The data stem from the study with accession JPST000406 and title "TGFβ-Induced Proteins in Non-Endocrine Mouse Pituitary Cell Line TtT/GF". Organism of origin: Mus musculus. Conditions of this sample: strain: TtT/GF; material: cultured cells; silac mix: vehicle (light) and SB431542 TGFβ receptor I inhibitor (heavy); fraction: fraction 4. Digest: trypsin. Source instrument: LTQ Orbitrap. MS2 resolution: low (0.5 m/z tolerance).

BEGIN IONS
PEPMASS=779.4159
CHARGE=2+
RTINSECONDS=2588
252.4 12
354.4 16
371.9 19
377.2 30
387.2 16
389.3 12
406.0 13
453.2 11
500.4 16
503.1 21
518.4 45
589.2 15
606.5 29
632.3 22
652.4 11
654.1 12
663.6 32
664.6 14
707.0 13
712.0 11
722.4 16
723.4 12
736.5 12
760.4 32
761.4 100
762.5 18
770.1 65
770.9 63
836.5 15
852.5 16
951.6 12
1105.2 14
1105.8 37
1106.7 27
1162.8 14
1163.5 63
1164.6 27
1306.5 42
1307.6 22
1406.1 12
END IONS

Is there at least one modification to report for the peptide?
Yes. Reportable: a heavy SILAC label on K1 and a heavy SILAC label on K13.

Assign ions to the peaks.
y2	252.4
y6^2	354.4
b3-H2O	377.2
b5-H2O	589.2
y11^2	663.6
b6	722.4
p-H2O^2	770.1
y7	836.5
y8	951.6
y10	1163.5
y10 isotope	1164.6
b11	1306.5
b11 isotope	1307.6

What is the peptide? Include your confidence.
K[Label:13C(6)]PYPDDENLVEVK[Label:13C(6)] 99%

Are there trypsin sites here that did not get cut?
No missed sites.

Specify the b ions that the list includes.
b6 and b11.